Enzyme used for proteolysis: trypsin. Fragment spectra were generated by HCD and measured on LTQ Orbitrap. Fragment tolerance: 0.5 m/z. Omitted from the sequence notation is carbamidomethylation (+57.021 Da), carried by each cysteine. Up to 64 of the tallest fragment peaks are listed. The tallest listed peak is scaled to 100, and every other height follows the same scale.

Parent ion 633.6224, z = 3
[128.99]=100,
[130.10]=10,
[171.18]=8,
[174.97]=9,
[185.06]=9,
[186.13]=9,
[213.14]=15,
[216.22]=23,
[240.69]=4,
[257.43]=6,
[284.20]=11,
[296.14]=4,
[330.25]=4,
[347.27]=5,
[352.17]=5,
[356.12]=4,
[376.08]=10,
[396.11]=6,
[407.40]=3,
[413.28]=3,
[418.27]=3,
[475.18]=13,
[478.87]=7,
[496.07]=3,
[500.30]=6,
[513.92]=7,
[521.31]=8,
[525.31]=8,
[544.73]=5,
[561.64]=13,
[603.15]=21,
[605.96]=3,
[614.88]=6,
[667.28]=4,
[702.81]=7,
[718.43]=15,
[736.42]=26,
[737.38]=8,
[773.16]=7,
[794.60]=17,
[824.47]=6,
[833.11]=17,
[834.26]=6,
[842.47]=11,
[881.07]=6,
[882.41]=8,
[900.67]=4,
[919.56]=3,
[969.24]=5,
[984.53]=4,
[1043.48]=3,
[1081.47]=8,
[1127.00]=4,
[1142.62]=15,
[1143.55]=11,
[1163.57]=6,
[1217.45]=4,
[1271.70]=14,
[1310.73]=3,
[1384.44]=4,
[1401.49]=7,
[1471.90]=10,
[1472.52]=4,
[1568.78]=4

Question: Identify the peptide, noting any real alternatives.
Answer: {"SKPDAEETCYDKVNSR": "confident"}

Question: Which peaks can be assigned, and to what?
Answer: 736.42 [y12^2], 216.22 [b2], 603.15 [y5], 718.43 [y6], 1142.62 [y9], 1271.70 [y10], 475.18 [y4], 842.47 [y14^2], 1143.55 [y9 isotope], 376.08 [y3], 1471.90 [y12], 174.97 [y1], 521.31 [y8^2], 1163.57 [b10-H2O], 1568.78 [y13-H2O], 296.14 [b3-NH3]

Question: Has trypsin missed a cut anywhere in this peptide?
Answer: 1, namely after K12.

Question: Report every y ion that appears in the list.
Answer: y1, y3, y4, y5, y6, y8, y9, y10, y12 and y14.

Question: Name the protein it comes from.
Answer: Fibronectin (fn1a, B0S602), residues 82 to 97.

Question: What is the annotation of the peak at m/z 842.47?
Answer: The m/z 842.47 peak is y14^2, meaning the last 14 residues (PDAEETCYDKVNSR), charge 2+.